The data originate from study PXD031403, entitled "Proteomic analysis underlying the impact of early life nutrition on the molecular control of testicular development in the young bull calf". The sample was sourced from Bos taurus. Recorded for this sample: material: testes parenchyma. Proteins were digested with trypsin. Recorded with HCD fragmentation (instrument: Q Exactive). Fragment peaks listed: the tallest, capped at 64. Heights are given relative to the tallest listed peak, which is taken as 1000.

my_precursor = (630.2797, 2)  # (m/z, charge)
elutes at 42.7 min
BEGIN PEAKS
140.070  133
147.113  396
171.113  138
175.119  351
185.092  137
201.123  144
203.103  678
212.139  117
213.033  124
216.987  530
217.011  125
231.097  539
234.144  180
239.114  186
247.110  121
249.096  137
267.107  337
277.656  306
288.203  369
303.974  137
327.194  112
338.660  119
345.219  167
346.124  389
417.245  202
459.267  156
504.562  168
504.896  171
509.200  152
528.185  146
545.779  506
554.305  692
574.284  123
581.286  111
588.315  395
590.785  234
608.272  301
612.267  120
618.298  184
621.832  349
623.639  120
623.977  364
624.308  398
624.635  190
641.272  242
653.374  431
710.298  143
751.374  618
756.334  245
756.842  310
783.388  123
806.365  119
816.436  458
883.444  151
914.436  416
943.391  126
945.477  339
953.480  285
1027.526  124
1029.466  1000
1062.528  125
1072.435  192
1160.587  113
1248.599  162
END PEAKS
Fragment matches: 175.119 [y1] | 203.103 [a2] | 231.097 [b2] | 346.124 [b3] | 459.267 [y4] | 588.315 [y5] | 751.374 [y6] | 914.436 [y7] | 1029.466 [y8]
Putative peptide: TEDYYENLGR
Estimated probability: 99%
Close rivals: none
Modified residues: none; Formula: C54H78N14O21; Intensity explained: 27%; Bond coverage: 6 of 9; Source protein: Nesprin-2 (SYNE2, F1MF78); Precursor neutral mass: 1258.545 Da; Stretches of unproven order: T1-E2, N7-G9
Likely co-fragmented peptide: HEC[+57.0215]TLSSQEYVHELR (3+, m/z 629.96): 267.107 [b2] | 288.203 [y2] | 417.245 [y3] | 528.185 [b4] | 554.305 [y4] | 641.272 [b5] | 653.374 [y5] | 816.436 [y6] | 943.391 [b8] | 945.477 [y7] | 1072.435 [b9]